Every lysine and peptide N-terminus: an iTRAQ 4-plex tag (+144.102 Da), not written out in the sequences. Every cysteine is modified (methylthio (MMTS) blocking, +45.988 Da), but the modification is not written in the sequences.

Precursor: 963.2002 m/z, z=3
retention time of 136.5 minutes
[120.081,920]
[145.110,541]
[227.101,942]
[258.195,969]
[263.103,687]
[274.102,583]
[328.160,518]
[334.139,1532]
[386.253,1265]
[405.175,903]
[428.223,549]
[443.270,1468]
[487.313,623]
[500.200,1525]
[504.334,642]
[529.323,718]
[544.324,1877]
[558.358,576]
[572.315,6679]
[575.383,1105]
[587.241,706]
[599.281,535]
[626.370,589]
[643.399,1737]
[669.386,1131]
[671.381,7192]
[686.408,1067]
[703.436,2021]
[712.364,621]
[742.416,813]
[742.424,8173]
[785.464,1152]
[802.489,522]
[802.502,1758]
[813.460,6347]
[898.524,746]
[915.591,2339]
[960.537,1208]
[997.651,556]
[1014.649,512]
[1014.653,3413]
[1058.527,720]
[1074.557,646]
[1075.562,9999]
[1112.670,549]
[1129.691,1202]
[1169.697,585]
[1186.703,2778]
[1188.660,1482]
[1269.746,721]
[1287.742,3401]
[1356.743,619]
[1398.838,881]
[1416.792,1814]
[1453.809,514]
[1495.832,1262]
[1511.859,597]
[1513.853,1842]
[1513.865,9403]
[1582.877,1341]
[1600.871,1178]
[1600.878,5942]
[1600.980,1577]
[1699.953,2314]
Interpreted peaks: 504.33: y3+, 575.38: y4+, 703.44: y5+, 802.50: y6+, 915.59: y7+, 1014.65: y8+, 1129.69: y9+, 1186.70: y10+, 1287.74: y11+, 1416.79: y12+, 1513.85: y13+, 1600.88: y14+, 1699.95: y15+, 258.20: b1+, 386.25: b2+, 443.27: b3+, 572.32: b4+, 671.38: b5+, 742.42: b6+, 813.46: b7+, 960.54: b8+, 1075.56: b9+, 1188.66: b10+, 487.31: y3-NH3+, 558.36: y4-NH3+, 686.41: y5-NH3+, 785.46: y6-NH3+, 1112.67: y9-NH3+, 1169.70: y10-NH3+, 1269.75: y11-H2O+, 1495.83: y13-H2O+, 1582.88: y14-H2O+, 1058.53: b9-NH3+, 1356.74: b12-H2O+, 1453.81: b13-H2O+, 544.32: a4+, 227.10: PE internal, 263.10: FD internal, 274.10: TGD internal, 334.14: AFD internal, 500.20: PETGD internal, 529.32: QAGK internal, 120.08: imm. F, 145.11: cleaved tag
Peptide: LQGEVAAFDIVSPETGDVLVQAGKR
Reliability: 99%
Modified residues: only the fixed ones
Molecular formula: C122[13C]6H211N33[15N]2O40
Backbone bonds with an ion: 22 of 24
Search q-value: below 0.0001
Protein's organism: Acidithiobacillus ferrooxidans
Precursor neutral mass: 2886.579 Da

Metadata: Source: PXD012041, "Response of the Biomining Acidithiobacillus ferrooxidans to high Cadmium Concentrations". The biological material was derived from Acidithiobacillus ferrooxidans ATCC 53993. Conditions of this sample: strain: ATCC 53993; material: cells; itraq mix: control (114), adapted to 100 mM CdSO4 (115), 60 min shock in 75 mM CdSO4 (116). The proteins had been digested by trypsin. The data come from TripleTOF 5600.